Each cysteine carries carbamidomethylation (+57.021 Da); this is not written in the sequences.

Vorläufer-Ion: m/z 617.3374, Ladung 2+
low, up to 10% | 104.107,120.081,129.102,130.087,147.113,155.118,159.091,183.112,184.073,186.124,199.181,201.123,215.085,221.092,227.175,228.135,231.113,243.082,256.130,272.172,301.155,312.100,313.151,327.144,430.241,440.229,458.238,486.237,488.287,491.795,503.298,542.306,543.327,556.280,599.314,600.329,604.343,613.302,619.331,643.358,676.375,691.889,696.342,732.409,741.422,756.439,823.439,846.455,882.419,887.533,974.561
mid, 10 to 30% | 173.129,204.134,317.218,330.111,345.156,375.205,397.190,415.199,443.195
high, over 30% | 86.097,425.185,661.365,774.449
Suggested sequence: CVSLLGTWIGK
How sure: 99%
Alternatives: none close
Mods: only the fixed ones
Chemical formula: C56H92N14O15S
Theoretical neutral mass: 1232.6587 Da
Mass error: +1.2 ppm
Cleavages seen: 9 of 10
Source protein: (E3-independent) E2 ubiquitin-conjugating enzyme (UBE2O, Q9C0C9)
Precursor neutral mass: 1232.660 Da
Order not fixed by the main ion series: C1-V2
Explained peaks:
m/z 86.10: immonium L/I
m/z 129.10: y1-H2O
m/z 130.09: y1-NH3
m/z 147.11: y1
m/z 159.09: immonium W
m/z 173.13: internal-SL-CO
m/z 183.11: internal-SL-H2O
m/z 186.12: y2-H2O
m/z 199.18: internal-LL-CO
m/z 201.12: internal-SL
m/z 204.13: y2
m/z 227.18: internal-LL
m/z 317.22: y3
m/z 327.14: internal-GTW-H2O
m/z 345.16: internal-GTW
m/z 458.24: internal-LGTW
m/z 503.30: y4
m/z 604.34: y5
m/z 643.36: y6-H2O
m/z 661.37: y6
m/z 756.44: y7-H2O
m/z 774.45: y7
m/z 887.53: y8
m/z 974.56: y9

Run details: Species: Homo sapiens. Deep proteome profiling of two hepatocellular carcinoma cell lines, Hep3B and MHCC97H, for the Chinese Human Proteome Project covering chromosomes 1, 8 and 20. Each cell line lysate was digested and separated into 24 fractions, and each was analysed in two technical replicates. Sample conditions: run type: fraction series; strain: Hep3B; material: cells; health: hepatocellular carcinoma; method: Q Exactive, data-dependent LC-MS/MS; fraction: fraction 21. Fragmentation was carried out by HCD.